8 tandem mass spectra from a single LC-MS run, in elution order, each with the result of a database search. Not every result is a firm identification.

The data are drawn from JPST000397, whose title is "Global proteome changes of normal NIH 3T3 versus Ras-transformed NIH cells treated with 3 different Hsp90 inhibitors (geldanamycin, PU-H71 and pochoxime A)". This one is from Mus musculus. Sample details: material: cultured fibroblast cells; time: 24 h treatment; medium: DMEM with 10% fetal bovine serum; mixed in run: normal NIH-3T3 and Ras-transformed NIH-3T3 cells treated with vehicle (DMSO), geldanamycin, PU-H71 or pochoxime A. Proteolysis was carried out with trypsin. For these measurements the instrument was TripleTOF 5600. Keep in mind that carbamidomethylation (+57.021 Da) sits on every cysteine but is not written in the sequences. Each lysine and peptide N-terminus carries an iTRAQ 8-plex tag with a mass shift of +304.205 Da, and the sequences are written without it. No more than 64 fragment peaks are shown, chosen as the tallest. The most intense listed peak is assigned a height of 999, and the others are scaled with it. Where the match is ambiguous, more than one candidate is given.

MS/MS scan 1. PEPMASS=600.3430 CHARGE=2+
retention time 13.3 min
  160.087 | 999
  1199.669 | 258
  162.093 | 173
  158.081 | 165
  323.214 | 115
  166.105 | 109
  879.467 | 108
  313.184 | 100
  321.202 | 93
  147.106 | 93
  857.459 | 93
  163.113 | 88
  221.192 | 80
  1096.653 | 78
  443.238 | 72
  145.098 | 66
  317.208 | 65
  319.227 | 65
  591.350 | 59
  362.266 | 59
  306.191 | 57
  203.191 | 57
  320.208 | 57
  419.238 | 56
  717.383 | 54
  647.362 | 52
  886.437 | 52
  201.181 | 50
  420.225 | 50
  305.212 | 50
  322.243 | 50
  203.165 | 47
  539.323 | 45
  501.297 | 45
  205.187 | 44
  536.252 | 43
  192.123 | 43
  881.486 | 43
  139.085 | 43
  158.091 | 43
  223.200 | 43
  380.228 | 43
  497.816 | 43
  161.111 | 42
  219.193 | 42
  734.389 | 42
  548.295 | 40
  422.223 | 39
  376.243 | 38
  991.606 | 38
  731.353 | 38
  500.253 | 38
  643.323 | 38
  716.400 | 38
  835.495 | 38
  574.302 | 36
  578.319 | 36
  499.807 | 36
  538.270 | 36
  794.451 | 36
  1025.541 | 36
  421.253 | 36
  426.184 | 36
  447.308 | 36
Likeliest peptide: no reliable match

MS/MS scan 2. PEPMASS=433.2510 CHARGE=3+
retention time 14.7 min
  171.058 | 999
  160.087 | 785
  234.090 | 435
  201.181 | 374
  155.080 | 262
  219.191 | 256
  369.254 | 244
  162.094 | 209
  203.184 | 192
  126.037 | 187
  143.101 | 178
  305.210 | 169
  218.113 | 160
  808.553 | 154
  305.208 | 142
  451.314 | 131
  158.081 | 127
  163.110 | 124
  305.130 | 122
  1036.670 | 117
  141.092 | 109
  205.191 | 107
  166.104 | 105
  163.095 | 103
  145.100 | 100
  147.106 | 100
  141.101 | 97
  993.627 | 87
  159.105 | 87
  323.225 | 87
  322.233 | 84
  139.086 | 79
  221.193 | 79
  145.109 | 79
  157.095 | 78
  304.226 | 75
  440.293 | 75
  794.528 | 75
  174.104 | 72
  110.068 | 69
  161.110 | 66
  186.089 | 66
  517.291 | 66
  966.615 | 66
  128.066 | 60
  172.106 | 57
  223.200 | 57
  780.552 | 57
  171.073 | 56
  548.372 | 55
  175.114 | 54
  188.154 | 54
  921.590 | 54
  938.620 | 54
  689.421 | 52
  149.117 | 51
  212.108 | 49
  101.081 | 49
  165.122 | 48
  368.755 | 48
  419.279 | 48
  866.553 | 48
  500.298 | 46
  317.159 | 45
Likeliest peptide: no peptide assigned

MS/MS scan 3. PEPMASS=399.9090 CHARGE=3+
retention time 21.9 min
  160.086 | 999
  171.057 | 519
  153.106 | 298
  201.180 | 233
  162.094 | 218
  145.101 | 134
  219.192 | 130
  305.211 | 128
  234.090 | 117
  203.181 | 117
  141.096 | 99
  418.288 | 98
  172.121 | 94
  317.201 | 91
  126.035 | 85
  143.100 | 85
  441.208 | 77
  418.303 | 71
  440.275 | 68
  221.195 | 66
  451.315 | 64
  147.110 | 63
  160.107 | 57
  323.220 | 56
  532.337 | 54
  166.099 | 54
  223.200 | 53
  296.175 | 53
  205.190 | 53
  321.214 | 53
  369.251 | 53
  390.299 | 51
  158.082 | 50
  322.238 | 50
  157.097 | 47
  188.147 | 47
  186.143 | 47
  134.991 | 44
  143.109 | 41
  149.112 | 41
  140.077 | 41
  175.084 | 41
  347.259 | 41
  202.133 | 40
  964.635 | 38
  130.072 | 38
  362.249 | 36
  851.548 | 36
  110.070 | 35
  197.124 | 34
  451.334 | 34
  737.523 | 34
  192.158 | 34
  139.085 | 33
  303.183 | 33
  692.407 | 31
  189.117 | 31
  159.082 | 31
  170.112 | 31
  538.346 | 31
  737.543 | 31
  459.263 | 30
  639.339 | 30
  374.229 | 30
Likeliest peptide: no reliable match

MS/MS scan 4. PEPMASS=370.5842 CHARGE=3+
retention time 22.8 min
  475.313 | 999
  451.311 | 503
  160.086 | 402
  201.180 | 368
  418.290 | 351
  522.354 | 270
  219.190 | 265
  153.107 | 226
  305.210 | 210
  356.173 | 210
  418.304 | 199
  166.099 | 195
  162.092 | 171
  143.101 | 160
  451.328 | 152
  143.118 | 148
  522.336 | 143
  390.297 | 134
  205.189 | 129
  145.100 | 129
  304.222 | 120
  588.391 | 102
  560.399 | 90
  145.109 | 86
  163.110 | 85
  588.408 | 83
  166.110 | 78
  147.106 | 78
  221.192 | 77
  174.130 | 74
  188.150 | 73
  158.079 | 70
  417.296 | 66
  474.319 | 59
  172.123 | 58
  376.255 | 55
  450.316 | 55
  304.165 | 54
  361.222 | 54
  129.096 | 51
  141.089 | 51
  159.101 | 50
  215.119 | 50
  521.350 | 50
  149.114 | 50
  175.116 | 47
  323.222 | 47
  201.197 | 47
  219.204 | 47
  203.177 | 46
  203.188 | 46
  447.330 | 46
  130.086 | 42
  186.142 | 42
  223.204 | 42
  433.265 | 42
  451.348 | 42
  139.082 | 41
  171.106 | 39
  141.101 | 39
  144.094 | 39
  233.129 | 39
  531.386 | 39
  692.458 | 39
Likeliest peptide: unknown

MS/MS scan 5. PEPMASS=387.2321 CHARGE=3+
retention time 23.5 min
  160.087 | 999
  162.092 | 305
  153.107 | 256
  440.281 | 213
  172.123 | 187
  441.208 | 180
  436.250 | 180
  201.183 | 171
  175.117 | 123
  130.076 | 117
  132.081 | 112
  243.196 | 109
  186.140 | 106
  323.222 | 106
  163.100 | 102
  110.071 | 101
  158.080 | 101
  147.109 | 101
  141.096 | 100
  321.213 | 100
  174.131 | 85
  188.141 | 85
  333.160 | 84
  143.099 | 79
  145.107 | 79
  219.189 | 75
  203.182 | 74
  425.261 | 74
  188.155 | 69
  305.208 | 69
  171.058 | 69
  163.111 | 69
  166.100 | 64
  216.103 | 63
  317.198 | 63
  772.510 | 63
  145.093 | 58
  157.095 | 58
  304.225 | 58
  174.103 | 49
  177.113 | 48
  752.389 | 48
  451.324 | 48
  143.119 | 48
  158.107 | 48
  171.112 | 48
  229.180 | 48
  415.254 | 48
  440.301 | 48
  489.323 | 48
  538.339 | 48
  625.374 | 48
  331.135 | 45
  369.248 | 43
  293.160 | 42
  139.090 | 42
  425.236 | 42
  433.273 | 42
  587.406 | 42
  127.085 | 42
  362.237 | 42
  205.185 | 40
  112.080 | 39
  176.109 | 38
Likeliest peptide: MVSIIHR
Confidence: 0.80
Peak assignments:
Imm-H	110.071
y1+	175.117
whole tag	305.208
y3+	425.261
b1+	436.250
y4+	538.339
y5+	625.374

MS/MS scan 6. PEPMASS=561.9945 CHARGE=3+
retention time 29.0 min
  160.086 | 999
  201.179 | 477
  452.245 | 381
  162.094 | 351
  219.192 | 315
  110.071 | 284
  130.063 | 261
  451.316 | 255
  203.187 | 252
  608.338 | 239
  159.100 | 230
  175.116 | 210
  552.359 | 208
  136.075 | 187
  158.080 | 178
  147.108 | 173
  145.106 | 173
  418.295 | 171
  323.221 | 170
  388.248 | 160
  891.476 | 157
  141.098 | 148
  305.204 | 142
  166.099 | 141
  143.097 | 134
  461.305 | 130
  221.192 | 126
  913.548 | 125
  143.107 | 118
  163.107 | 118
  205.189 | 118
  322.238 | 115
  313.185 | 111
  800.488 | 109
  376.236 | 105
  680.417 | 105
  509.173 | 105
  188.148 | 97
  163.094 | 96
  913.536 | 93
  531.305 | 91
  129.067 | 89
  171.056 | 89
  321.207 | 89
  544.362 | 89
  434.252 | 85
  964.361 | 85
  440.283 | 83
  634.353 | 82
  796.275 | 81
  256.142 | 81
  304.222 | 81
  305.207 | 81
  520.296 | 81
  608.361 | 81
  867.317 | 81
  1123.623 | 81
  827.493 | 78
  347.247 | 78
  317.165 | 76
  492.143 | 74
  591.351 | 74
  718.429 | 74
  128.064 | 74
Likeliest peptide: LACLEIGATK
Confidence: 0.50
Peak assignments:
whole tag	305.207
y5-H2O++	388.248
b1+	418.295
y1+	451.316
y2+	552.359
y4+	680.417
b5+	891.476

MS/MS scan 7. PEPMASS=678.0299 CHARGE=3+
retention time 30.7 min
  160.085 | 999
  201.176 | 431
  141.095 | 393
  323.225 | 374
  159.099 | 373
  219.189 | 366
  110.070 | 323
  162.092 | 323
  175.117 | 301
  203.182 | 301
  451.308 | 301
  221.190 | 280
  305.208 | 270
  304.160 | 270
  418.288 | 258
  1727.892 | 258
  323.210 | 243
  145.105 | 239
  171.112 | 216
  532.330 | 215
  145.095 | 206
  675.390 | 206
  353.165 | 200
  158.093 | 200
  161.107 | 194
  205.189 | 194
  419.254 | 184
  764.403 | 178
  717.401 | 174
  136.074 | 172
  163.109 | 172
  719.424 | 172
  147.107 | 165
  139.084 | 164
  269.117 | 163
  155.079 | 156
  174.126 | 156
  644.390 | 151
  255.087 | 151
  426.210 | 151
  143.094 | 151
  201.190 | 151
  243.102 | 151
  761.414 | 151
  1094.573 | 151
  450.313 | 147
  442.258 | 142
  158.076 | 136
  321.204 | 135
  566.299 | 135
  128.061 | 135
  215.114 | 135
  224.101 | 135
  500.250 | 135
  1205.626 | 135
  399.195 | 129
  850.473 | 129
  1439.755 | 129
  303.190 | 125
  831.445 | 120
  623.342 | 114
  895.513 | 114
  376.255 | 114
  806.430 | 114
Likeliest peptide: not identified

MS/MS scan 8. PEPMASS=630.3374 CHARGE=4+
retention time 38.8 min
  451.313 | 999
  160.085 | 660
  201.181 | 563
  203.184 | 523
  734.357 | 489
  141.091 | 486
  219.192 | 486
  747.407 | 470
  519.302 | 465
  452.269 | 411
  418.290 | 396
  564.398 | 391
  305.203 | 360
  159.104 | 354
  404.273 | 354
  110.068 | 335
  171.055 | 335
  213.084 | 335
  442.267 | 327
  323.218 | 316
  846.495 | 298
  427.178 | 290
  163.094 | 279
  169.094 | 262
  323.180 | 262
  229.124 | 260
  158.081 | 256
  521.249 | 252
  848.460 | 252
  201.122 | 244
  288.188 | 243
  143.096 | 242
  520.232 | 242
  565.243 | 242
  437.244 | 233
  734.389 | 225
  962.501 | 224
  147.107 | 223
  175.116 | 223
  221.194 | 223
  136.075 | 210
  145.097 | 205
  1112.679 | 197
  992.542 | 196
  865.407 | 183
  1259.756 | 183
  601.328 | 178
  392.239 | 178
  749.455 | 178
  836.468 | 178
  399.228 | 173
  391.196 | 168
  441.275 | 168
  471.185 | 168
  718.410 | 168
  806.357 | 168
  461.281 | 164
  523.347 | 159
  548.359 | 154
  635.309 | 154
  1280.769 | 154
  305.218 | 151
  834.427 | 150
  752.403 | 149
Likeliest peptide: FVKEPAFEDITLESER
Confidence: 0.50
Peak assignments:
y1+	175.116
y3+	391.196
b1+	452.269
y4+	520.232
a2+	523.347
y6+	734.357
b9++	836.468
b4+	1112.679
b6+	1280.769